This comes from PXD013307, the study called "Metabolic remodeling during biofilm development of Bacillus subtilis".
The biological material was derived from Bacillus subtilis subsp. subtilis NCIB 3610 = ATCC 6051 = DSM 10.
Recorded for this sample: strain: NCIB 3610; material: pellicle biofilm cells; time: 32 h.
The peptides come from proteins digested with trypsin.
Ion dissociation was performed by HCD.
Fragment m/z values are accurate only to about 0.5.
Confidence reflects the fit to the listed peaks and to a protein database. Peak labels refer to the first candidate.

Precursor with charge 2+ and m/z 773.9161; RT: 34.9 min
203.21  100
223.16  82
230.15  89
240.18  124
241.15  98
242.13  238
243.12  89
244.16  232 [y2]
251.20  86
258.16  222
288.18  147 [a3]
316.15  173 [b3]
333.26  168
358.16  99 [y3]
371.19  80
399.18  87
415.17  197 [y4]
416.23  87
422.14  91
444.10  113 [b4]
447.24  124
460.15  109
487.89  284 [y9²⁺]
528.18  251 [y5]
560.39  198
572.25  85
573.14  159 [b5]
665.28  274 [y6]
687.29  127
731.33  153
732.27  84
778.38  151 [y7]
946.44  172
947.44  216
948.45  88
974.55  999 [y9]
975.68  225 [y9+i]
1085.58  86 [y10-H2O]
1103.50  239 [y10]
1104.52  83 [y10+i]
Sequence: SDIQEPVIHIGNPK
Est. probability: 99%
Other candidates: none in contention
PTMs: none; Monoisotopic mass: 1545.8151 Da; Species: Bacillus subtilis; Precursor neutral mass: 1545.818 Da; Order not fixed by the main ion series: S1-I3, P6-V7, P13-K14